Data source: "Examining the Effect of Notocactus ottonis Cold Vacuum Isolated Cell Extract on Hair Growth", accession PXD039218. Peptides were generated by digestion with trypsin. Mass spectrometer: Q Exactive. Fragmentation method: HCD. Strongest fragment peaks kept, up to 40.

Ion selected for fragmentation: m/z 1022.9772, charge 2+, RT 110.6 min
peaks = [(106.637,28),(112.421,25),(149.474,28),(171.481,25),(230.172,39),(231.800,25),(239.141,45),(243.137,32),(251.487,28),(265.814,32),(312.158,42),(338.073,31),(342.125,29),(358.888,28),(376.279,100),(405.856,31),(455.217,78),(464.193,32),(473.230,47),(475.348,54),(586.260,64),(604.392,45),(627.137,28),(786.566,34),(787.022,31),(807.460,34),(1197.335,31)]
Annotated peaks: 376.28 -> y1 +K(+229.16), 475.35 -> y2 +V, 604.39 -> y3 +E, 473.23 -> b4, 239.14 -> b2-H2O, 455.22 -> b4-H2O, 586.26 -> b5-H2O, 230.17 -> cleaved tag
Peptide call: (+42.01)-TLESMMAC(+57.02)C(+57.02)LSDEVK(+229.16) [very likely, 90%]
Chemical formula: C80[13C]4H142N19[15N]O30S4; Share of listed intensity explained: 45%; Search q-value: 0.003; Observed mass: 2043.940 Da; Stretches of unproven order: T1-S4, M5-D12